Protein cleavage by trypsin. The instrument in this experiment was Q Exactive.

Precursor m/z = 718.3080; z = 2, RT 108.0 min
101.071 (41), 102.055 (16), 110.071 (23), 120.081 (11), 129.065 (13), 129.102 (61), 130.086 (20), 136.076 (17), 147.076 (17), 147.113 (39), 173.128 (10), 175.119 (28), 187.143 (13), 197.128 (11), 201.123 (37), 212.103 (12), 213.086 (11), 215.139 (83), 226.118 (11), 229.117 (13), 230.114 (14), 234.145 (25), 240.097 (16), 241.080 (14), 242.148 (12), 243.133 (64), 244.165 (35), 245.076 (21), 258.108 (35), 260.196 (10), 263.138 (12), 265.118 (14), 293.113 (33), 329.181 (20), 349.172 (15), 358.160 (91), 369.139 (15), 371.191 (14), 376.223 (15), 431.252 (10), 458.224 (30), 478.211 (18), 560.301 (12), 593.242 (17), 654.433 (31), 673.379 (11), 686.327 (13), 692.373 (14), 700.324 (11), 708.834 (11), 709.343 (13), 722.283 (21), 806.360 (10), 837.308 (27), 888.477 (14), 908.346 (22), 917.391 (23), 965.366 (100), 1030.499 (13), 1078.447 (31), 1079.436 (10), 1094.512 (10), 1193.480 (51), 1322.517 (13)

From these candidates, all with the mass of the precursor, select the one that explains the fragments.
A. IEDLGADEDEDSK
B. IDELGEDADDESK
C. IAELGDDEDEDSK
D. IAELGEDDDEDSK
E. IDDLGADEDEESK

A fits best. Series b and y, matched ions: 14 for A, 10 for B, 8 for C, 6 for D and 5 for E.

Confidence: secure
Identified fragments: 965.366 y9, 358.160 b3, 215.139 a2, 243.133 b2, 129.102 y1-H2O, 1193.480 y11, 101.071 internal GA-CO, 147.113 y1, 201.123 internal DL-CO, 1078.447 y10, 837.308 y7, 234.145 y2, 908.346 y8, 722.283 y6, 245.076 internal ED, 130.086 y1-NH3, 478.211 y4, 593.242 y5, 102.055 Imm-E, 349.172 y3, 1322.517 y12, 229.117 internal DL, 129.065 internal GA, 242.148 internal LGA